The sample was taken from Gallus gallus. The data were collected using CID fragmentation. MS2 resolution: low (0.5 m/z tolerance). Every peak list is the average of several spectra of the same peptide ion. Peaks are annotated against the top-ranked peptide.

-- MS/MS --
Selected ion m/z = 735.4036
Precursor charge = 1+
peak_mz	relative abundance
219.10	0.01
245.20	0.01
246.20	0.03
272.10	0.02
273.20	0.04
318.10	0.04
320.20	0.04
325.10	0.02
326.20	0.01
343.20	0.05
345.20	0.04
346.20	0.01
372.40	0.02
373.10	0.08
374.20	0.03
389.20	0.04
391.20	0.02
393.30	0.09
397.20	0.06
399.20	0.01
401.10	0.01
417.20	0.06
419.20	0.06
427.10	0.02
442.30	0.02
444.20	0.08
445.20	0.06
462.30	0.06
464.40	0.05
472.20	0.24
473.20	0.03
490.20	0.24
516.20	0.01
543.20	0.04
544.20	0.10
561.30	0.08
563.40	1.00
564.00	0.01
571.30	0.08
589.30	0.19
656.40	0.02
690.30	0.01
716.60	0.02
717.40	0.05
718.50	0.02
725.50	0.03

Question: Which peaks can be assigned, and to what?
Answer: {"393.30": "y3 +FVK", "563.40": "y5 +VA", "490.20": "b5", "589.30": "b6 +V", "472.20": "b5-H2O", "571.30": "b6-H2O", "561.30": "a6", "473.20": "b5-H2O isotope"}

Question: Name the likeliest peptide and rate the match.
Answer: GDVAFVK (prob. 0.99)